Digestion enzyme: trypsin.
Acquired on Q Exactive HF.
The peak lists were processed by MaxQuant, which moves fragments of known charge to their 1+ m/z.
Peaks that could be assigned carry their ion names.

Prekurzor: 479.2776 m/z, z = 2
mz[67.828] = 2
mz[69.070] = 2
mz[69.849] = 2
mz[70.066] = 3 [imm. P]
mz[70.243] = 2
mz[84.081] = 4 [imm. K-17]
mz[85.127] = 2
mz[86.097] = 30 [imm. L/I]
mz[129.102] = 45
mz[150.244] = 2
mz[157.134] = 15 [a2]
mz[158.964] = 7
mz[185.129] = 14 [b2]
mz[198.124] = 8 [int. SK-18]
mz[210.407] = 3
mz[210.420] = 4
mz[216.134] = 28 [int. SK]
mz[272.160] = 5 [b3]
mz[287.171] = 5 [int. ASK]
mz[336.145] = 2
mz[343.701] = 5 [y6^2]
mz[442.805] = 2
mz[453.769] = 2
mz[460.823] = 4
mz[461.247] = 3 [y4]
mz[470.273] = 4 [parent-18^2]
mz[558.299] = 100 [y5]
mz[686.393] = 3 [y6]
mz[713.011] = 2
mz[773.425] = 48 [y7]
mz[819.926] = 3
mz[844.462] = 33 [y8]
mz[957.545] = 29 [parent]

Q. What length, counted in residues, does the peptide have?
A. 9 residues.

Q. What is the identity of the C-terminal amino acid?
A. Arginine, written R.

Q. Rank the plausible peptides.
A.
  IASKPQASR (confidence 99%)

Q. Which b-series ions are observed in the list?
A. b2 and b3.